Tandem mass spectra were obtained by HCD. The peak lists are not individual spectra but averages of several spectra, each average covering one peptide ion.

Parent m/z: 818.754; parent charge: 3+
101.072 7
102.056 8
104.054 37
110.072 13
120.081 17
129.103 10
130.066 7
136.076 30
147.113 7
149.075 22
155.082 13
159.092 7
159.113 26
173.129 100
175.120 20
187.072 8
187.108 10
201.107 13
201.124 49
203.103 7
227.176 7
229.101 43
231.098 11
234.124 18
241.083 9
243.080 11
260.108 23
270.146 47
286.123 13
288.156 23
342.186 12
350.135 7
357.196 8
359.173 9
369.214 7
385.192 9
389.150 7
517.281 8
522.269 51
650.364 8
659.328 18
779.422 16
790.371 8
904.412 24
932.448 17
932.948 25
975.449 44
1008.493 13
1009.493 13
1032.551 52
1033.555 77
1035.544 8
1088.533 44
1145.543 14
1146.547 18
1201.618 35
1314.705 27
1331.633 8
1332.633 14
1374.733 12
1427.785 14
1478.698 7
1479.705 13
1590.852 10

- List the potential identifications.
    SLSVGEYQYLLLLANMHPSYR (very high)

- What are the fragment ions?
  y1 (175.120) | y4 (522.269) | y5 (659.328) | y6 (790.371) | y7 (904.412) | y8 (975.449) | y9 (1088.533) | y10 (1201.618) | y11 (1314.705) | y12 (1427.785) | y13 (1590.852) | b2 (201.124) | b3 (288.156) | b3-H2O (270.146) | b4-H2O (369.214) | a2 (173.129) | int SV-CO (159.113) | int GE (187.072) | int SV (187.108) | int LL (227.176) | int GEY (350.135) | imm Q (101.072) | imm E (102.056) | imm M (104.054) | imm H (110.072) | imm Y (136.076)

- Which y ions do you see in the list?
  y1, y4, y5, y6, y7, y8, y9, y10, y11, y12 and y13.

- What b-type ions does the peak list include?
  b2 and b3.